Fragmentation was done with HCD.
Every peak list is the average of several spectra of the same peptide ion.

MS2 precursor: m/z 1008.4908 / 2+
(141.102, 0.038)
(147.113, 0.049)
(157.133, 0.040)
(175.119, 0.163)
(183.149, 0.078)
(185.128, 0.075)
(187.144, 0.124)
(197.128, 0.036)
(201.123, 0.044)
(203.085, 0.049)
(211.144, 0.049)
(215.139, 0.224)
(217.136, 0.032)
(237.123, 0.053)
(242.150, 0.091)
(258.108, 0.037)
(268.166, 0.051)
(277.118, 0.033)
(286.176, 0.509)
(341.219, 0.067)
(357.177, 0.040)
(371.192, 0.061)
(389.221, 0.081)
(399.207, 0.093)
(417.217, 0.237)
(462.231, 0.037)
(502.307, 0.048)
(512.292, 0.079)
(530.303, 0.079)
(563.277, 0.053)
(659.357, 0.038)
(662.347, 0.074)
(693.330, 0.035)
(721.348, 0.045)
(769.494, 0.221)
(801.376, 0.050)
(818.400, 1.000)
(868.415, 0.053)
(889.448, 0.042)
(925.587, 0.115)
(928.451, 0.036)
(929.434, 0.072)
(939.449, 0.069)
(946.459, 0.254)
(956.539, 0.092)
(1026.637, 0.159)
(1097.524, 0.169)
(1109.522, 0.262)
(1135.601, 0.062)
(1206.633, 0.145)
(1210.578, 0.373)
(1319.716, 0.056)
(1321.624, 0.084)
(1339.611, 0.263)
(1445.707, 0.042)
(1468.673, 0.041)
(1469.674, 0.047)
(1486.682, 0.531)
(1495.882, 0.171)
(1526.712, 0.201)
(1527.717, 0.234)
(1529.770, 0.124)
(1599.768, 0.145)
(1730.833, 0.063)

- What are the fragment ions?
  818.400 y8 | 1486.682 y13 | 286.176 b3 | 1210.578 y11 | 1339.611 y12 | 1109.522 y10 | 946.459 y9 | 417.217 b4 | 215.139 b2 | 175.119 y1 | 1599.768 y14 | 187.144 a2 | 399.207 b4-H2O | 389.221 a4 | 512.292 b5-H2O | 530.303 b5 | 185.128 LA internal | 929.434 y9-NH3 | 563.277 y5 | 268.166 b3-H2O | 801.376 y8-NH3 | 203.085 AM internal | 502.307 a5 | 1469.674 y13-H2O iso1 | 721.348 y7 | 889.448 b8-H2O | 1468.673 y13-H2O | 157.133 LA-CO internal | 357.177 PGTT internal | 659.357 b6-H2O | 462.231 y4 | 197.128 b2-H2O | 928.451 y9-H2O | 277.118 FE internal

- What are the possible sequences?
  TLAMIFETYQPGTTTGER
Posterior probability: 0.99
Runners-up: none found

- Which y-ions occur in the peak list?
  y1, y4, y5, y7, y8, y9, y10, y11, y12, y13 and y14.